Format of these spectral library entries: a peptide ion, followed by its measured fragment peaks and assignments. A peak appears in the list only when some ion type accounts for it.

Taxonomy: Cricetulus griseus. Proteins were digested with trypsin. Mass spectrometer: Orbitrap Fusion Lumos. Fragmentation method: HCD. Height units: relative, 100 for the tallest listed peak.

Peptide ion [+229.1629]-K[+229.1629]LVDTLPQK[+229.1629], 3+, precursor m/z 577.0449
mz=230.170 h=59.2 annotation=whole tag
mz=294.218 h=10.8 annotation=b1(2+)
mz=301.197 h=12.5 annotation=y3(2+)
mz=350.760 h=12.1 annotation=b2(2+)
mz=376.276 h=39.1 annotation=y1
mz=400.294 h=10.7 annotation=b3(2+)
mz=457.807 h=100.0 annotation=b4(2+)
mz=499.327 h=10.2 annotation=b5-18(2+)
mz=504.335 h=17.5 annotation=y2
mz=508.332 h=36.1 annotation=b5(2+)
mz=564.874 h=13.6 annotation=b6(2+)
mz=587.429 h=7.1 annotation=b1
mz=601.387 h=87.4 annotation=y3
mz=815.519 h=10.8 annotation=y5
mz=914.608 h=19.7 annotation=b4
mz=1015.656 h=12.6 annotation=b5
mz=1128.740 h=6.5 annotation=b6
Certainty: 0.99

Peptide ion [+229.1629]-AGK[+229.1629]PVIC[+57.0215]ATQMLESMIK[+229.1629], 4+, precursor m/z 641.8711
mz=230.170 h=25.3 annotation=whole tag
mz=358.247 h=7.3 annotation=b3(2+)
mz=376.276 h=69.1 annotation=y1
mz=456.307 h=33.9 annotation=b5(2+)
mz=489.360 h=65.1 annotation=y2
mz=512.850 h=55.1 annotation=b6(2+)
mz=592.866 h=46.1 annotation=b7(2+)
mz=620.401 h=16.7 annotation=y3
mz=628.384 h=41.0 annotation=b8(2+)
mz=669.903 h=33.2 annotation=b9-18(2+)
mz=678.908 h=37.5 annotation=b9(2+)
mz=707.433 h=32.6 annotation=y4
mz=733.932 h=29.5 annotation=b10-18(2+)
mz=742.938 h=100.0 annotation=b10(2+)
mz=808.458 h=26.0 annotation=b11(2+)
mz=818.465 h=7.4 annotation=y5-18
mz=836.476 h=30.8 annotation=y5
mz=865.000 h=6.7 annotation=b12(2+)
mz=949.559 h=8.0 annotation=y6
Certainty: 0.99

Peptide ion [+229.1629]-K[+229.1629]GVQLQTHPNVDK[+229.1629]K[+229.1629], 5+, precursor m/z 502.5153
mz=212.103 h=12.7 annotation=int. PN
mz=230.170 h=44.6 annotation=whole tag
mz=367.271 h=21.7 annotation=y2(2+)
mz=372.264 h=10.0 annotation=b3(2+)
mz=376.277 h=15.1 annotation=y1
mz=386.914 h=9.8 annotation=y6(3+)
mz=424.784 h=17.1 annotation=y3(2+)
mz=436.292 h=43.4 annotation=b4(2+)
mz=474.319 h=20.4 annotation=y4(2+)
mz=492.835 h=33.7 annotation=b5(2+)
mz=522.826 h=7.4 annotation=y5-17(2+)
mz=531.340 h=48.1 annotation=y5(2+)
mz=556.864 h=70.1 annotation=b6(2+)
mz=579.866 h=100.0 annotation=y6(2+)
mz=598.382 h=19.8 annotation=b7-18(2+)
mz=607.388 h=34.6 annotation=b7(2+)
mz=848.556 h=7.5 annotation=y3
mz=849.555 h=8.0 annotation=y3 13C
Certainty: 0.99